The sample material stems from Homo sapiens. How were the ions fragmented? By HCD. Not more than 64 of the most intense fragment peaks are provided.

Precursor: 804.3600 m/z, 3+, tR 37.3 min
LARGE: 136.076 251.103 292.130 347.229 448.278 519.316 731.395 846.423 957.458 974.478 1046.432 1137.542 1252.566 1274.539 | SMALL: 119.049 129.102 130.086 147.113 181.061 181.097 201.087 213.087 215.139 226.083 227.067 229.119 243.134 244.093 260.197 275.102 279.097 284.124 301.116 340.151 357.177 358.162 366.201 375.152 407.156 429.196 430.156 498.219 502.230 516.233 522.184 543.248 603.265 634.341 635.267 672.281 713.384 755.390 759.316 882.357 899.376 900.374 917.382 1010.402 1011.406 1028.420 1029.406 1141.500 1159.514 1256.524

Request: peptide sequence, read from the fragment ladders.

For precursor m/z 804.3600 and charge 3+: neutral mass 2410.058 Da.

Beginning at water plus a proton (19.018), read the y ions from the C-terminus:
y1 147.113: +128.095 = K
y2 260.197: +113.084 = L/I
y3 347.229: +87.032 = S
y4 448.278: +101.049 = T
y5 519.316: +71.038 = A
y6 634.341: +115.025 = D
y7 731.395: +97.054 = P
y8 846.423: +115.028 = D
y9 974.478: +128.055 = Q
y10 1137.542: +163.064 = Y
y11 1252.566: +115.024 = D
From the last y ion to the whole peptide (MH+): 1158.50 = a gap (residues unknown)

Starting from a proton (1.007), the b series reads from the N-terminus:
b2 243.134: +242.127 = possibly E + L/I, or K + N
b3 357.177: +114.043 = N
b? 543.248: +186.071 = possibly W, or A + D, or E + G
b? 672.281: +129.033 = E
b? 759.316: +87.035 = S
b? 917.382: +158.066 = possibly A + S, or G + T
b? 1046.432: +129.050 = E
b? 1159.514: +113.082 = L/I
b? 1274.539: +115.025 = D

That gives [242.127]N[186.071]ES[158.066]ELDYQDPDATSLK; these steps do not settle the rest. L is written for L/I.

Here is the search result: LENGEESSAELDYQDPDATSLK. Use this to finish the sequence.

242.127: LE, 242.127 by calculation
186.071: GE, 186.064 by calculation
158.066: SA, 158.069 by calculation
The whole peptide comes to 2410.066 Da, against 2410.058 measured.

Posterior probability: 99%
Matched peaks: 731.40 [y(7)] | 846.42 [y(8)] | 136.08 [Imm-Y] | 974.48 [y(9)] | 1274.54 [b(12)] | 1046.43 [b(10)] | 957.46 [y(9)-NH3] | 1252.57 [y(11)] | 519.32 [y(5)] | 347.23 [y(3)] | 448.28 [y(4)] | 1137.54 [y(10)] | 251.10 [internal-DY-CO] | 292.13 [internal-YQ] | 407.16 [internal-DYQ] | 244.09 [internal-EN] | 917.38 [b(9)] | 243.13 [b(2)] | 672.28 [b(6)] | 1029.41 [b(10)-NH3] | 634.34 [y(6)] | 279.10 [internal-DY] | 229.12 [internal-LD] | 543.25 [b(5)] | 215.14 [a(2)] | 147.11 [y(1)] | 900.37 [b(9)-H2O M+1] | 1028.42 [b(10)-H2O] | 130.09 [y(1)-NH3] | 713.38 [y(7)-H2O] | 899.38 [b(9)-H2O] | 201.09 [internal-AE] | 366.20 [y(7)++] | 1159.51 [b(11)] | 260.20 [y(2)] | 340.15 [b(3)-NH3] | 759.32 [b(7)] | 213.09 [internal-DP] | 1256.52 [b(12)-H2O] | 1141.50 [b(11)-H2O] | 522.18 [internal-DYQD] | 429.20 [internal-AELD] | 375.15 [internal-ESSA] | 129.10 [y(1)-H2O] | 430.16 [internal-ENGE] | 357.18 [b(3)] | 358.16 [internal-ELD] | 301.12 [internal-ENG] | 284.12 [internal-PDA] | 226.08 [internal-EN-H2O]